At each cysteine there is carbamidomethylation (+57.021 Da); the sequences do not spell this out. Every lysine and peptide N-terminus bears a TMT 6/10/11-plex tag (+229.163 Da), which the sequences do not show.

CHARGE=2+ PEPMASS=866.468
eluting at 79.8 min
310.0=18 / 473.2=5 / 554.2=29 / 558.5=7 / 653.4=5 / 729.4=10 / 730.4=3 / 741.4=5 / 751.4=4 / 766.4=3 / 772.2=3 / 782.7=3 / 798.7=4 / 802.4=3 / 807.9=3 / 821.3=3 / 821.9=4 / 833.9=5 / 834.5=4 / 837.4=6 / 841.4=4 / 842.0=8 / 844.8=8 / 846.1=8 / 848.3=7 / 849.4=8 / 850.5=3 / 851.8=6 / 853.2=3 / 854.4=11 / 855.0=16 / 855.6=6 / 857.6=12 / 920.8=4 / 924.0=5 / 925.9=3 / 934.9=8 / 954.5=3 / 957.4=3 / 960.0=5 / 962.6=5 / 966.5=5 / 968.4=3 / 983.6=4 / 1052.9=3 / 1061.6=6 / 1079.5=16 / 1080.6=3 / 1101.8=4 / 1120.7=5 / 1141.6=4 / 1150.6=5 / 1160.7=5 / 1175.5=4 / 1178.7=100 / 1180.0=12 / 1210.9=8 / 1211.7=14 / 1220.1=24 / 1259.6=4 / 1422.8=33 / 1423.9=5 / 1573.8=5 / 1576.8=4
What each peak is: 310.0 y3, 554.2 y5, 653.4 y6, 766.4 y7, 966.5 b7, 1079.5 b8, 1178.7 b9, 1422.8 b11, 1576.8 b13, 1061.6 b8-H2O, 1160.7 b9-H2O, 857.6 precursor-H2O^2, 1080.6 b8 13C, 1423.9 b11 13C
Possible identities:
1. QGITSYSLVPFPGH, high
Mods: only the fixed ones
Formula: C78[13C]4H123N18[15N]O22
Bond coverage: 5 of 13
Precursor neutral mass: 1730.921 Da

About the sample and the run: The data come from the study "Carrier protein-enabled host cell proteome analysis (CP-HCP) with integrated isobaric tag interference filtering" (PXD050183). In terms of species, the sample is from Escherichia coli. The sample: strain: DH5-alpha; material: cell lysate digest; medium: LB broth. The enzyme used for digestion was trypsin. Fragmentation by CID; spectra measured on Orbitrap Fusion. Fragments were measured at unit resolution, so match them within 0.5 m/z.